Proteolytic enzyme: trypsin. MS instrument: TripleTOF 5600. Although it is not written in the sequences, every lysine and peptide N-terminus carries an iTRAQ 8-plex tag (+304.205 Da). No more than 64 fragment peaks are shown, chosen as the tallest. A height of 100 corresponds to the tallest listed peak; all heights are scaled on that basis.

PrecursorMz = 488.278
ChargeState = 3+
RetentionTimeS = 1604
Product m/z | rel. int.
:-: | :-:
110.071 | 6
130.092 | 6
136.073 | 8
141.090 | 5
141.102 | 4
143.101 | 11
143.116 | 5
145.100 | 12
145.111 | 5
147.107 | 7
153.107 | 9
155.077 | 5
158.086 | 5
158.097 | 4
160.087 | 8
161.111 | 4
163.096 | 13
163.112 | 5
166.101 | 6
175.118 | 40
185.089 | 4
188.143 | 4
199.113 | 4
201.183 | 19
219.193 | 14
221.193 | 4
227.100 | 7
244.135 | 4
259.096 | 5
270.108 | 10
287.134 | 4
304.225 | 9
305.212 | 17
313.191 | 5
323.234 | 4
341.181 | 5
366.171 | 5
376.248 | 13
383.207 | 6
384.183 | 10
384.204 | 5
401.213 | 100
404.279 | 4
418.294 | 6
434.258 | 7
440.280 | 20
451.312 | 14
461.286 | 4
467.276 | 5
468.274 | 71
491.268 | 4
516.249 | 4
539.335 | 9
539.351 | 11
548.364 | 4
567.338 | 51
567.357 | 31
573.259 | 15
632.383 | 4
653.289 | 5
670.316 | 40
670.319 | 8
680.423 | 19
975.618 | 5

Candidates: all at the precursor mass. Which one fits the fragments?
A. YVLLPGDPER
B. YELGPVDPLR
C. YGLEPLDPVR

A, peptide YVLLPGDPER.

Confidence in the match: high
Assignments: 175.118: y1; 401.213: y3; 573.259: y5; 287.134: y5(2+); 670.316: y6; 468.274: b1; 567.338: b2; 680.423: b3; 383.207: y3-18; 384.183: y3-17; 653.289: y6-17; 440.280: a1; 539.351: a2; 227.100: internal PE; 270.108: internal PGD; 136.073: imm(Y); 305.212: tag ion